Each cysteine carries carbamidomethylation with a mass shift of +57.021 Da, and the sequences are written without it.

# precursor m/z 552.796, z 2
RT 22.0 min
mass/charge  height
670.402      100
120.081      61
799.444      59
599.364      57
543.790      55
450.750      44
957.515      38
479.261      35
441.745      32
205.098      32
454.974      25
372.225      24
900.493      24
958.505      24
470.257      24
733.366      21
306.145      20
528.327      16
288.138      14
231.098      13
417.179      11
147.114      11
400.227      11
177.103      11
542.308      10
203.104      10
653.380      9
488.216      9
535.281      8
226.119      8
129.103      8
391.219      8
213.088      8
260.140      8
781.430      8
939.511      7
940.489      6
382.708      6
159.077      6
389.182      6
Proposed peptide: FGTEAARPQK
How sure: 99%
Could also be: -
Mods: none | Formula: C48H77N15O15 | Calculated mass: 1103.5724 Da | Matched intensity: 90% | Bond coverage: 8 of 9 | Source protein: Sclerostin (SOST, Q9BQB4) | Measured neutral mass: 1103.577 Da | Residues the ladder does not order: P8-Q9
Peak identities: 120.08 = Imm-F; 129.10 = y1-H2O+; 147.11 = y1+; 159.08 = internal-GT; 177.10 = a2+; 203.10 = internal-TE-CO; 205.10 = b2+; 213.09 = internal-TE-H2O; 226.12 = internal-PQ; 231.10 = internal-TE; 288.14 = b3-H2O+; 306.15 = b3+; 372.23 = y3+; 391.22 = y7-H2O++; 400.23 = y7++; 417.18 = b4-H2O+; 441.75 = y8-H2O++; 450.75 = y8++; 470.26 = y9-H2O++; 479.26 = y9++; 488.22 = b5-H2O+; 528.33 = y4+; 543.79 = parent-H2O++; 599.36 = y5+; 653.38 = y6-NH3+; 670.40 = y6+; 733.37 = b7+; 781.43 = y7-H2O+; 799.44 = y7+; 900.49 = y8+; 939.51 = y9-H2O+; 940.49 = y9-NH3+; 957.52 = y9+

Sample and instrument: The biological material was derived from Homo sapiens. The fragments were produced by HCD.